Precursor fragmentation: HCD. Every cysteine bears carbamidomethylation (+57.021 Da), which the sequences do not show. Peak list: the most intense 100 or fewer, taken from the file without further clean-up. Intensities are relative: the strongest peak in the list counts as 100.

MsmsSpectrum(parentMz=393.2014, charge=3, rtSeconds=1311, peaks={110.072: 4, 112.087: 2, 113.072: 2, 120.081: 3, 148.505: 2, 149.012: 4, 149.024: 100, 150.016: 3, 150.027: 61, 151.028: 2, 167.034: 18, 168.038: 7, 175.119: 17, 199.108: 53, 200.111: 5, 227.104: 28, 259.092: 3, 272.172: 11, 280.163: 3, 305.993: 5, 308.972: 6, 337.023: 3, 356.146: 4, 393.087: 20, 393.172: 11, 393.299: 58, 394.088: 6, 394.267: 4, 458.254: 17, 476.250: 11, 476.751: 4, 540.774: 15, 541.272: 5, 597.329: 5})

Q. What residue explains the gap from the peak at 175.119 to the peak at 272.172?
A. For a gap of 97.053, the match is proline (P), with residue mass 97.053.

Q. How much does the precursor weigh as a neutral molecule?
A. The expression (m/z − 1.00728) × 3 evaluates to 1176.582 Da.

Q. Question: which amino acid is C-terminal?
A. Arginine, i.e. R.

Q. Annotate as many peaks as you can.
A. 175.119 is y1 | 272.172 is y2 | 458.254 is y3 | 476.250 is y7^2+ | 540.774 is y8^2+ | 227.104 is b2 | 356.146 is b3 | 597.329 is y4-NH3 | 199.108 is a2 | 259.092 is int EE | 110.072 is Imm-H | 112.087 is Imm-R-NH3 | 200.111 is a2 iso1 | 476.751 is y7^2+ iso1 | 541.272 is y8^2+ iso1

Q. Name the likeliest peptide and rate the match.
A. PEEAHRWPR [99%]

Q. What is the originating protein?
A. Ribosome assembly protein METTL17, mitochondrial (METTL17, Q9H7H0), residues 379 to 387.